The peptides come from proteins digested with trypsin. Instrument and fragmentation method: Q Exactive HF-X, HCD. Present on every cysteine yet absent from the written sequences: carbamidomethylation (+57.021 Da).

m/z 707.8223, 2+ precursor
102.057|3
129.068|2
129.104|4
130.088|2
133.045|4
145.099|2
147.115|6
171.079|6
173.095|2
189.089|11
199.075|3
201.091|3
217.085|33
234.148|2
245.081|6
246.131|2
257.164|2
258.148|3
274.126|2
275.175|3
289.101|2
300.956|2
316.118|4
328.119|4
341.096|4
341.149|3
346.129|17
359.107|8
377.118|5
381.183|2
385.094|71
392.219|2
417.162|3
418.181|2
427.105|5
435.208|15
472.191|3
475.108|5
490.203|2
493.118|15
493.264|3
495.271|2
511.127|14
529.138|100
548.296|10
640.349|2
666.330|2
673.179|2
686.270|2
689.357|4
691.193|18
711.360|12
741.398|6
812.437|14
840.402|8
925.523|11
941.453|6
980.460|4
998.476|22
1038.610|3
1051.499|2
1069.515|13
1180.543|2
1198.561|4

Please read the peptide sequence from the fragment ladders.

Neutral precursor mass: 1413.630 Da, from m/z 707.8223 at charge 2+.

Take water plus a proton (19.018) as the start and read the y series from the C-terminus:
y1 147.115: +128.097 = K
y2 275.175: +128.060 = Q
y3 435.208: +160.033 = C(+57.02)
y4 548.296: +113.088 = L/I
y5 711.360: +163.064 = Y
y6 840.402: +129.042 = E
y7 941.453: +101.051 = T
y8 998.476: +57.023 = G
y9 1069.515: +71.039 = A
y10 1198.561: +129.046 = E
From the final y ion to the full peptide (MH+): 216.08 = a gap consistent with D + T, or E + S

The b series goes from the N-terminus, and its starting value is a proton (1.007):
b2 217.085: +216.078 = a gap consistent with D + T, or E + S
b3 346.129: +129.044 = E

So far the sequence reads [216.078 Da]EAGTEYLCQK, with masses in place of the unread parts. L is written for L/I.

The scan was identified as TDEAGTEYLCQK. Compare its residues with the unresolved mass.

216.078 = TD (calculated 216.075)
Total: 1413.608 Da calculated, 1413.630 Da from the precursor.

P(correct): 0.99
Peaks accounted for: 147.115: y1, 275.175: y2, 435.208: y3, 548.296: y4, 711.360: y5, 840.402: y6, 941.453: y7, 998.476: y8, 1069.515: y9, 1198.561: y10, 217.085: b2, 346.129: b3, 129.104: y1-H2O, 130.088: y1-NH3, 257.164: y2-H2O, 258.148: y2-NH3, 418.181: y3-NH3, 980.460: y8-H2O, 1051.499: y9-H2O, 1180.543: y10-H2O, 199.075: b2-H2O, 328.119: b3-H2O, 686.270: b7-H2O, 189.089: a2, 316.118: int. DEA, 102.057: E immonium, 133.045: C(cam) immonium
Likely co-fragmented peptide: ESCLLATEQHVK (2+), giving 377.118: b3, 490.203: b4, 640.349: y5, 741.398: y6, 812.437: y7, 925.523: y8, 1038.610: y9